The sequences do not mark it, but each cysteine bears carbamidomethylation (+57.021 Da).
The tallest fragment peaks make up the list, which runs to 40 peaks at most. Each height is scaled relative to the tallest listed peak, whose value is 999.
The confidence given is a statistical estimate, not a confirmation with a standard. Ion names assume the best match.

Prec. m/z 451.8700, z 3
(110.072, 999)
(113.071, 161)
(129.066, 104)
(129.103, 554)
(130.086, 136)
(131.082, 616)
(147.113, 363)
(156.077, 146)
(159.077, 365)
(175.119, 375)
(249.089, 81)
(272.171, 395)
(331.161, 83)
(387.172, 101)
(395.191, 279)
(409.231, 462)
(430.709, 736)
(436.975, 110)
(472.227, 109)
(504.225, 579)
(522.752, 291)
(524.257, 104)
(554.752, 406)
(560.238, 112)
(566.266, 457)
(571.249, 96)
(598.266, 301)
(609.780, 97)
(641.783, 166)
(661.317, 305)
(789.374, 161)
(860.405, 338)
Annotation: {"175.119": "y1 +R", "272.171": "y2 +P", "409.231": "y3 +H", "524.257": "y4 +D", "661.317": "y5 +H", "331.161": "y5 2+", "789.374": "y7 +GA", "395.191": "y7 2+", "860.405": "y8 +A", "430.709": "y8 2+", "504.225": "y9 2+ +M[Oxidation]", "554.752": "y10 2+ +T", "598.266": "y11 2+ +S", "641.783": "y12 2+ +S", "159.077": "b2 +AS", "472.227": "y9-CH4SO 2+", "522.752": "y10-CH4SO 2+", "566.266": "y11-CH4SO 2+", "609.780": "y12-CH4SO 2+", "131.082": "a2", "129.066": "internal AG", "249.089": "internal TM[Oxidation]", "110.072": "H immonium"}
Candidates:
* ASSTM[Oxidation]AGAHDHPR, probability 99%
Formula: C53H84N20O20S
Error: -0.7 ppm
Bond coverage: 11 of 12
Protein match: Cytochrome c oxidase subunit 1 (ctaD, A0ABX6EF93)
Residues: 2-14
Order not shown by the fragments: G7-A8

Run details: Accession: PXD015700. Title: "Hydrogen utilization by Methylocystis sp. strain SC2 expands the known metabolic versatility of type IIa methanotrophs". The biological material was derived from Methylocystis hydrogenophila. Conditions of this sample: strain: SC2; material: cells. Digestion enzyme: trypsin. Source instrument: Q Exactive.